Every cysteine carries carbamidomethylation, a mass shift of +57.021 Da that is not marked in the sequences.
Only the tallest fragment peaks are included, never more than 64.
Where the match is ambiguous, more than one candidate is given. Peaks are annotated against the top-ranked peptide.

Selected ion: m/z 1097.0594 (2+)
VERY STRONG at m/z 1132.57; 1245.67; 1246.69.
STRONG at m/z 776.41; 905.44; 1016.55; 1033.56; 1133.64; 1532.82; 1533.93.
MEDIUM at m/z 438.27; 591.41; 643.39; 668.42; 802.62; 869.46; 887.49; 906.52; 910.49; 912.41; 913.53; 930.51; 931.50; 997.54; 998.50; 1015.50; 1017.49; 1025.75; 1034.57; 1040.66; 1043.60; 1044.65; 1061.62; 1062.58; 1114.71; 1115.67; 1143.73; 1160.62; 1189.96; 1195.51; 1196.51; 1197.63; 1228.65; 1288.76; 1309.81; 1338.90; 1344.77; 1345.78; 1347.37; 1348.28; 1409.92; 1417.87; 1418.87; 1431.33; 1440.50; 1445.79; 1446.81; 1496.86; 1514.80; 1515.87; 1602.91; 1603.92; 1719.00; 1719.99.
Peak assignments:
1245.67,y11
1246.69,y11 M+1
1132.57,y10
1033.56,y9
1532.82,y14
1133.64,y10 M+1
905.44,y8
776.41,y7
1533.93,y14 M+1
1344.77,y12
1445.79,y13
1034.57,y9 M+1
1345.78,y12 M+1
1015.50,y9-H2O
930.51,b9-H2O
1446.81,y13 M+1
1160.62,b11
1043.60,b10-H2O
906.52,y8 M+1
1228.65,y11-NH3
1417.87,b13
591.41,y5
1143.73,b11-NH3
1061.62,b10
1719.00,y16
887.49,y8-H2O
1418.87,b13 M+1
1288.76,b12
1515.87,y14-NH3
1602.91,b15
1514.80,y14-H2O
1603.92,b15 M+1
643.39,b6-H2O
997.54,y18++
1114.71,y10-H2O
Suggested sequence: AQFQSVSTVIVQEGQTNQTK (prob. 99%)
PTMs: none | Molecular formula: C93H153N27O34 | Monoisotopic mass: 2192.1073 Da | Precursor mass error: -1.4 ppm | Source protein: DUF1410 domain-containing protein (mhp447, Q600K8) | Location: 1316-1335 | Organism: Mesomycoplasma hyopneumoniae | Residues whose order the peaks leave open: A1-Q2, F3-Q4, S5-V6, G14-Q15, T16-K20

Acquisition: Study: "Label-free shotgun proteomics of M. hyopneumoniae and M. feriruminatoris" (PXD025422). Species listed for the study: Mesomycoplasma hyopneumoniae 232 and Mycoplasma feriruminatoris. Whole-proteome label-free shotgun comparison of a slow-growing mycoplasma (M. hyopneumoniae) and a fast-growing one (M. feriruminatoris) to study proteome features linked to growth rate. Cells of each species were grown in their own medium, lysed with urea or SDS buffer, with two biological replicates per condition and species. Sample conditions: strain: 232; material: cells; medium: Hayflick medium without glucose with 0.5% sodium pyruvate; time: 48 h growth. The proteins had been digested by trypsin. Note that the data were acquired on LTQ Orbitrap Velos with CID fragmentation. Fragment masses are of low resolution, good to about 0.5 m/z.